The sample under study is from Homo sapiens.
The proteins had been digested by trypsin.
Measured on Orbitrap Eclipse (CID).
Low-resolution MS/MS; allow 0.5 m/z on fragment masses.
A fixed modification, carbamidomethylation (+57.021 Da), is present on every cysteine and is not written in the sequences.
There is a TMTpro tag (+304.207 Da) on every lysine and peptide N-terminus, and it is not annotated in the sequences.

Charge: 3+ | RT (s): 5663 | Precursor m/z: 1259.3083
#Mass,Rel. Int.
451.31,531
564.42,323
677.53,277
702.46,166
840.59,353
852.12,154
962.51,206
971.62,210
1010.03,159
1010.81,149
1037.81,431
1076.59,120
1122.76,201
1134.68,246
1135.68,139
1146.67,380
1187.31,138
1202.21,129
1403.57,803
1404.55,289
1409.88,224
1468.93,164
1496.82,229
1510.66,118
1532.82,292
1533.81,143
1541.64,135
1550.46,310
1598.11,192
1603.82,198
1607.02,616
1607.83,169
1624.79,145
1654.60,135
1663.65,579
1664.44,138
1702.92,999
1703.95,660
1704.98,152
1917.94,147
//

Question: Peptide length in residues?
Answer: Residue count: 28.

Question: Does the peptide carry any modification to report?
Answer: No modifications to list.

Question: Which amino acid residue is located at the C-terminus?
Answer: K, that is, lysine.

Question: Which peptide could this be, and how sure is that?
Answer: NSVDELNNNVEAVSQTSSSSFQYMYLLK
Estimated confidence: 99%

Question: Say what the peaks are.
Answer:
- 451.31: y1
- 564.42: y2
- 677.53: y3
- 840.59: y4
- 971.62: y5
- 1134.68: y6
- 1409.88: y8
- 1496.82: y9
- 1037.81: y15++
- 1122.76: y17++
- 1187.31: y18++
- 962.51: b6
- 1076.59: b7
- 1532.82: b11
- 1603.82: b12
- 1702.92: b13
- 852.12: b13++
- 1917.94: b15
- 1010.03: b16++
- 1403.57: b23++
- 1468.93: b24++
- 1550.46: b25++
- 1607.02: b26++
- 1663.65: b27++
- 1654.60: b27-H2O++
- 702.46: b4-H2O or b10++
- 1135.68: y6 M+1
- 1533.81: b11 M+1
- 1703.95: b13 M+1

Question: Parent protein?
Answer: Fibrinogen beta chain (FGB, P02675), residues 125 to 152.